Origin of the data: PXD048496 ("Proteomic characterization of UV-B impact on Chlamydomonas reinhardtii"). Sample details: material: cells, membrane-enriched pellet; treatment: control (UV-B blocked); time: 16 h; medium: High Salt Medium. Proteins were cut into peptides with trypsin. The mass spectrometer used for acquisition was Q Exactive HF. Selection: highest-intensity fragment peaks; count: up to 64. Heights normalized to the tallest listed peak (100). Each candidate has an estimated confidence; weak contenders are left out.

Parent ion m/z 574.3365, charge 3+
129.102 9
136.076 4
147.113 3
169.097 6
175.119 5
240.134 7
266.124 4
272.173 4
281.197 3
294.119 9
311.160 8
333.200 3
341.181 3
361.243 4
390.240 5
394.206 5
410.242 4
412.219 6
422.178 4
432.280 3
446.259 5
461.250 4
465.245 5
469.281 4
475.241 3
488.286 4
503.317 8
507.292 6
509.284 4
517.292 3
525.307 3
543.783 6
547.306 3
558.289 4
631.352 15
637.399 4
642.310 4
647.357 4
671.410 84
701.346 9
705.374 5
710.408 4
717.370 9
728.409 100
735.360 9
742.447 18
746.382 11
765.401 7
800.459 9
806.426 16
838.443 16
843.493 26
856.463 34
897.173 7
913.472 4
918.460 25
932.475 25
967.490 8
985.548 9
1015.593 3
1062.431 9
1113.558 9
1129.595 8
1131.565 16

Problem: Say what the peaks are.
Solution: {"147.113": "y1+ +K", "361.243": "y3+ +TL", "432.280": "y4+ +A", "503.317": "y5+ +A", "671.410": "y7+ +PA", "742.447": "y8+ +A", "843.493": "y9+ +T", "169.097": "b2+ +PA", "240.134": "b3+ +A", "341.181": "b4+ +T", "469.281": "b5+ +K", "333.200": "b7++ +PV", "129.102": "y1-H2O+", "517.292": "b12-NH3++", "410.242": "internal-PVAAA", "412.219": "internal-PAAAT"}

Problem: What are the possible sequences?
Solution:
- PAATKPVAAATAPAAATLK, 99%

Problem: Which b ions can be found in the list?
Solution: b2, b3, b4, b5 and b7.

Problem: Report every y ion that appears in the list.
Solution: y1, y3, y4, y5, y7, y8 and y9.

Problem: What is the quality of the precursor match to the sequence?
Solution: We calculate m/z 574.3367, so the error is -0.4 ppm.

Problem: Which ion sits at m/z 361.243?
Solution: Peak m/z 361.243 -> y3+: the last 3 residues (TLK), charge 1+.